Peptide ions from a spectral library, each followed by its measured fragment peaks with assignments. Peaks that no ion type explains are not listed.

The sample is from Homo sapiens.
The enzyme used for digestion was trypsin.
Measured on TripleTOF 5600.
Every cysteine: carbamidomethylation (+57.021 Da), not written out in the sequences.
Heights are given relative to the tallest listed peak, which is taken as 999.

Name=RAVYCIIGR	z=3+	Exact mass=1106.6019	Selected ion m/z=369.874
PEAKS
86.097 | 196 = L/I immonium
173.114 | 26 = y3^2+
175.120 | 85 = y1
215.113 | 48 = y2-NH3
229.659 | 31 = y4^2+
232.139 | 317 = y2
299.217 | 77 = a3
325.660 | 184 = b5^2+
327.211 | 288 = b3
328.198 | 55 = y3-NH3
345.226 | 999 = y3
364.201 | 26 = p-NH3^3+
458.315 | 573 = y4
462.279 | 116 = a4
490.278 | 643 = b4
618.336 | 121 = y5
633.274 | 19 = b5-NH3
650.301 | 847 = b5
763.390 | 106 = b6
Estimated probability: 0.99